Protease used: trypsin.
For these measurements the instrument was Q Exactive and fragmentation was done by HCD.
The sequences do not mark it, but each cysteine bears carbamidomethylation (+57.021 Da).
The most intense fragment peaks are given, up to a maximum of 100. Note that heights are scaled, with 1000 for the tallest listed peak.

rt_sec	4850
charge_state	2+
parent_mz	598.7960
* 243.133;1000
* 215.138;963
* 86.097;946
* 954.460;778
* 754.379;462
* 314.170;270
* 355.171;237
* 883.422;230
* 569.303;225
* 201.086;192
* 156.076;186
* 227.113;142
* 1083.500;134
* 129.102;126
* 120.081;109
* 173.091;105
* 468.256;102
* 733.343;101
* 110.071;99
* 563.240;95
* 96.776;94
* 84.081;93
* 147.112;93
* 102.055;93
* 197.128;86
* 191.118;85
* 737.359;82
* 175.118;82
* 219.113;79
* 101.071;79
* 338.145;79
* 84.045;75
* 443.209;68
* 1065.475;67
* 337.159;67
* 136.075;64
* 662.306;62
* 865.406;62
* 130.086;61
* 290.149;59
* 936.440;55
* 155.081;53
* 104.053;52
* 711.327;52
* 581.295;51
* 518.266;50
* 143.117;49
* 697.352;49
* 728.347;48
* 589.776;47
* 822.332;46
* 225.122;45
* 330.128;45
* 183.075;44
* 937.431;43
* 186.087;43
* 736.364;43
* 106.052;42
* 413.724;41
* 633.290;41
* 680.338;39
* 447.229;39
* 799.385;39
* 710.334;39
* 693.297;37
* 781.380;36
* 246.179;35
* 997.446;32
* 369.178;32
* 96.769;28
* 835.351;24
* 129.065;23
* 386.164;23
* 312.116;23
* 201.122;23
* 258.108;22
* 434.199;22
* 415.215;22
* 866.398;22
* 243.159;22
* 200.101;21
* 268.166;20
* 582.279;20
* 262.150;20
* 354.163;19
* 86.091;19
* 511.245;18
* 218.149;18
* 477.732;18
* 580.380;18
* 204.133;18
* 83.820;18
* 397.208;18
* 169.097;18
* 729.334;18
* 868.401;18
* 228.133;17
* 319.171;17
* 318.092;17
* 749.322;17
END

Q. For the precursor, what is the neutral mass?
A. 1195.577 Da, from (m/z − 1.00728) × 2.

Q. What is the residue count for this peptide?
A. A total of 11 residues.

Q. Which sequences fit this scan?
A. IEAEGQTIQAH
Chance of being right: 99%

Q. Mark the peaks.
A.
| m/z | ion |
|---|---|
| 156.076 | y1 |
| 227.113 | y2 |
| 355.171 | y3 |
| 468.256 | y4 |
| 569.303 | y5 |
| 697.352 | y6 |
| 754.379 | y7 |
| 883.422 | y8 |
| 954.460 | y9 |
| 477.732 | y9^2 |
| 1083.500 | y10 |
| 243.133 | b2 |
| 314.170 | b3 |
| 443.209 | b4 |
| 729.334 | b7 |
| 337.159 | y3-18 |
| 338.145 | y3-17 |
| 680.338 | y6-17 |
| 736.364 | y7-18 |
| 737.359 | y7-17 |
| 369.178 | y7-17^2 |
| 865.406 | y8-18 |
| 866.398 | y8-17 |
| 936.440 | y9-18 |
| 937.431 | y9-17 |
| 225.122 | b2-18 |
| 711.327 | b7-18 |
| 215.138 | a2 |
| 415.215 | a4 |
| 173.091 | EA-28 internal |
| 183.075 | EA-18 internal |
| 186.087 | GQ internal |
| 200.101 | QA internal |
| 201.086 | EA internal |
| 258.108 | AEG internal |
| 312.116 | EAE-18 internal |
| 330.128 | EAE internal |
| 386.164 | AEGQ internal |
| 84.045 | Imm-E-18 |
| 86.097 | Imm-L/I |
| 101.071 | Imm-Q |
| 102.055 | Imm-E |
| 110.071 | Imm-H |

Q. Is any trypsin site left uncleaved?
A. None were missed.